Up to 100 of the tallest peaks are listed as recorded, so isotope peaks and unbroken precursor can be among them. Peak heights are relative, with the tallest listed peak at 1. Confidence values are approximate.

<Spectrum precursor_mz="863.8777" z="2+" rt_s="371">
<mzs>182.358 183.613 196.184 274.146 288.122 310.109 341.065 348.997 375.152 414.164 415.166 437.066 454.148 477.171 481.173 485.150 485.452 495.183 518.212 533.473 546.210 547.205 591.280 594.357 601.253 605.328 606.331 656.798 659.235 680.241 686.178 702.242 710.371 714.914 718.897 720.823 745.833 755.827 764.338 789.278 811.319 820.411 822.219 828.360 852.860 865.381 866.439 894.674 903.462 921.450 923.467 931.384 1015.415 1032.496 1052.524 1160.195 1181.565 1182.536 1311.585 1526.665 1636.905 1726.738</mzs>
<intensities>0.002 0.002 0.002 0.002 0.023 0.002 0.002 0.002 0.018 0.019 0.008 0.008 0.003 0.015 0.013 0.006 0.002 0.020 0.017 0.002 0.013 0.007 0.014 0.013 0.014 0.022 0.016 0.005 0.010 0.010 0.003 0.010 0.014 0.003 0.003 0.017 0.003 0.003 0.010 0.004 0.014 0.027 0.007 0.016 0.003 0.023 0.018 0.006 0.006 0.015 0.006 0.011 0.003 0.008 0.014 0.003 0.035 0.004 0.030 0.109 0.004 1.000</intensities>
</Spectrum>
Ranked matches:
1. AESEEMETSQAGSKDK | fairly confident
Modified residues: none; Molecular formula: C67H111N19O32S; Calculated mass: 1725.7363 Da; Share of listed intensity explained: 19%; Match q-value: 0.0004; Organism: Mus musculus; Order taken from the database: M6-E7, S9-Q10, A11-K16
Ion assignments: 1526.67 is y14, 1181.57 is y11, 820.41 is y8, 288.12 is b3, 605.33 is y6, 518.21 is a5, 828.36 is y15²⁺, 606.33 is y6+i, 921.45 is y9, 591.28 is y11²⁺, 546.21 is b5, 659.24 is b6-H2O, 1032.50 is y10-H2O, 903.46 is y9-H2O

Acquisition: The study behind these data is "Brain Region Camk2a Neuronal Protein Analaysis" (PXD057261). Source species: Mus musculus. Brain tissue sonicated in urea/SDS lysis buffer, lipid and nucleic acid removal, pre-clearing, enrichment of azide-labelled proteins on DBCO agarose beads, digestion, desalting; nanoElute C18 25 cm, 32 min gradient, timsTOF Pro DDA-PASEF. Sample conditions: extract: BONCAT-labelled protein enrichment (DBCO beads). The proteins were cleaved with trypsin. Acquisition was done on timsTOF Pro.